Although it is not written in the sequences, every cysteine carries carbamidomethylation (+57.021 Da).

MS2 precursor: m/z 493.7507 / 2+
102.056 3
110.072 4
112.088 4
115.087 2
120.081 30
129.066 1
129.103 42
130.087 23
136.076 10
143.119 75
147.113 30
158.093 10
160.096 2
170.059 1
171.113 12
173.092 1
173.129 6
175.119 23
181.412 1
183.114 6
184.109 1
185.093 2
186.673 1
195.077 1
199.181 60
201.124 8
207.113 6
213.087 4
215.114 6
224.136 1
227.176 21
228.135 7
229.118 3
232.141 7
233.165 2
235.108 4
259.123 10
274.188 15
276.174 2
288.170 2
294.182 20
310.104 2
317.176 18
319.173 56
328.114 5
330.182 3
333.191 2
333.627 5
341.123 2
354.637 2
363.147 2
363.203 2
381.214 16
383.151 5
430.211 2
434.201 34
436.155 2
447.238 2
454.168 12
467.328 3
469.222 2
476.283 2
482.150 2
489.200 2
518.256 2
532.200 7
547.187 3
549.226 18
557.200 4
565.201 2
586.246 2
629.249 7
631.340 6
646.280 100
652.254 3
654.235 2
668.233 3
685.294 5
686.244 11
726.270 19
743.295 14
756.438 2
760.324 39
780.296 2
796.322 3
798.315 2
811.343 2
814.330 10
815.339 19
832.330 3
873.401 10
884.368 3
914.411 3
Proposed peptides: {"ILNPDDSGR": "99%"}
Mods: none; Molecular formula: C40H67N13O16; Calculated mass: 985.4829 Da; Precursor error: +4.0 ppm; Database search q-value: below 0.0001; Source protein: AMP-dependent synthetase/ligase domain-containing protein (HMPREF9195_02196, A0AA87NNZ4); Location: 401-409; Observed mass: 985.487 Da; Residues the ladder does not order: none
Labelled peaks: 112.09 imm(R-17), 158.09 y1-17, 175.12 y1, 185.09 int(PD-28), 199.18 a2, 213.09 int(PD), 215.11 y2-17, 227.18 b2, 228.14 int(LN), 232.14 y2, 319.17 y3, 328.11 int(PDD), 434.20 y4, 532.20 y5-17, 549.23 y5, 629.25 y6-17, 646.28 y6, 743.30 y7-17, 760.32 y7, 873.40 y8

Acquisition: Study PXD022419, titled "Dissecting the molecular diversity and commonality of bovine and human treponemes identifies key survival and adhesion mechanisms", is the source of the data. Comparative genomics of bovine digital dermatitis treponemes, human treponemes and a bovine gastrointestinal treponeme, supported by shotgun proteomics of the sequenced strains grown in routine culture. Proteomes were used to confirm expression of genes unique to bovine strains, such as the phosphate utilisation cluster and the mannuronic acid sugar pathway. Sample details: material: cell pellet. The protease used was trypsin. Instrument: Q Exactive.